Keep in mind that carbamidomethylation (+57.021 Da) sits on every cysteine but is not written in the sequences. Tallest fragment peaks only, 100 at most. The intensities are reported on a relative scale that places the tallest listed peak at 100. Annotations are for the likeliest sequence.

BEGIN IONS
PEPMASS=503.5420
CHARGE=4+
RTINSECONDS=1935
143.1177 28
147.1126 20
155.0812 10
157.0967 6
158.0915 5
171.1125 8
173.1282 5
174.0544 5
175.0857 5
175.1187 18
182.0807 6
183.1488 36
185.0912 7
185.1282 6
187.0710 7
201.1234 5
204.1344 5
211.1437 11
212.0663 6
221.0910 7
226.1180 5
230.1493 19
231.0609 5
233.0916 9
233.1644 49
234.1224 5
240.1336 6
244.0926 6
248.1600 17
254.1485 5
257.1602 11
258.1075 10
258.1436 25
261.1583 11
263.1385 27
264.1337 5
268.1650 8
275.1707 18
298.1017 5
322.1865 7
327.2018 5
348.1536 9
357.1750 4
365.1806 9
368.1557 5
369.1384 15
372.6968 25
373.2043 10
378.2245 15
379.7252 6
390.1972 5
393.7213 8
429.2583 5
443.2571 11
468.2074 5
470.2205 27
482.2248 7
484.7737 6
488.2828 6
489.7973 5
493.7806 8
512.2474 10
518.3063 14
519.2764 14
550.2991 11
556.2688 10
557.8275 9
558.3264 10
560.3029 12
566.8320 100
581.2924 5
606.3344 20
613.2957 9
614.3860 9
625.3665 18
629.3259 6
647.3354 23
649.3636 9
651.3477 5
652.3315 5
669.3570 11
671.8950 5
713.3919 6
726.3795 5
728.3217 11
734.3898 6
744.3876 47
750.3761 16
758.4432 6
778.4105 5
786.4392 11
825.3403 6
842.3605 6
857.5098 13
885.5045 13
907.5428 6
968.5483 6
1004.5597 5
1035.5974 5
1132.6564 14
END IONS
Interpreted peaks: y1 +K at 147.1126, y2 +T at 248.1600, y6 at 614.3860, y8 +HR at 907.5428, y9^2+ +A at 489.7973, y10 +G at 1035.5974, y10^2+ at 518.3063, y11 +P at 1132.6564, y11^2+ at 566.8320, y11^3+ at 378.2245, y13^2+ +PI at 671.8950, b2 +VA at 171.1125, b6 at 556.2688, b7 +L at 669.3570, y2-H2O at 230.1493, y11-H2O^2+ at 557.8275, b5-NH3 at 468.2074, b7-H2O at 651.3477, b7-NH3 at 652.3315, a2 at 143.1177, int PGA at 226.1180, int GEA at 258.1075, int IPG at 268.1650, int PGAHR at 519.2764, y11-H2O^2+ 13C at 558.3264
Top candidate: VAQGEALPIPGAHRPGLVTK (confident, 99%)
Modified residues: none; Theoretical neutral mass: 2010.1374 Da; Precursor mass error: +0.7 ppm; Backbone bonds with an ion: 10 of 19; Termini: one end was not made by the enzyme; Order taken from the database: V1-A2, Q3-A6, P8-I9, H13-R14, P15-V18

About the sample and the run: The digesting enzyme was trypsin. Fragment ions were generated by HCD.